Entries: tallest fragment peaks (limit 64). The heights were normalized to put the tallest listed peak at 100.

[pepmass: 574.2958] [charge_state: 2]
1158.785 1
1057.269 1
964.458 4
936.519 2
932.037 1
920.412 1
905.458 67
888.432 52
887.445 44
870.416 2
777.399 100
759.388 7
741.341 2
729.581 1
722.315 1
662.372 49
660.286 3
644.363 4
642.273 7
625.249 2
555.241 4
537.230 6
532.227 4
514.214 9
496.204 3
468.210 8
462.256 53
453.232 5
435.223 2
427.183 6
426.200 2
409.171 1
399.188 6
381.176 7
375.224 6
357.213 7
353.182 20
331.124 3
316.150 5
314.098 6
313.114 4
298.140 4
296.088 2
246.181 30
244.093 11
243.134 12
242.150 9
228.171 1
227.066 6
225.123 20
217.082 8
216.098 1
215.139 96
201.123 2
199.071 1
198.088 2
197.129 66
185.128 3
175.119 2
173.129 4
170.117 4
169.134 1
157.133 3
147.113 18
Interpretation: EIQDSLSEVK
Match probability: 0.99
Mods: none
Elemental formula: C48H82N12O20
Precursor mass error: +0.2 ppm
Matched intensity: 80%
Peptide ends: one end was not made by the enzyme
Order not fixed by the main ion series: E1-I2, S5-L6
Peak identities: 147.113: y1, 173.129: int. SL-28, 199.071: int. SE-18, 201.123: int. SL, 215.139: a2, 216.098: int. QD-28, 217.082: int. SE, 225.123: b2-18, 228.171: y2-18, 242.150: int. IQ, 243.134: b2, 244.093: int. QD, 246.181: y2, 298.140: int. DSL-18, 313.114: int. QDS-18, 316.150: int. DSL, 331.124: int. QDS, 353.182: b3-18, 357.213: y3-18, 375.224: y3, 453.232: y8^2+, 462.256: y4, 468.210: b4-18, 555.241: b5-18, 644.363: y6-18, 662.372: y6, 759.388: y7-18, 777.399: y7, 887.445: y8-18, 888.432: y8-17, 905.458: y8

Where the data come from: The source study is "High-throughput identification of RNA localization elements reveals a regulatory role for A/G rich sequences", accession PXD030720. The analysed material came from Mus musculus. Desthiobiotinylated in vitro transcribed RNA probes on streptavidin beads incubated with differentiated CAD or N2a cell lysate; eluates TCA-precipitated, microwave-assisted trypsin digestion; nanoAcquity UPLC with Q Exactive, HCD; MaxQuant label-free. Conditions of this sample: material: RNA pull-down eluate from differentiated neuronal cell lysate; extract: desthiobiotinylated RNA affinity purification. The enzyme used for digestion was trypsin. Data were collected on Q Exactive HF. The software merged each recognised isotope cluster into one peak at charge 1.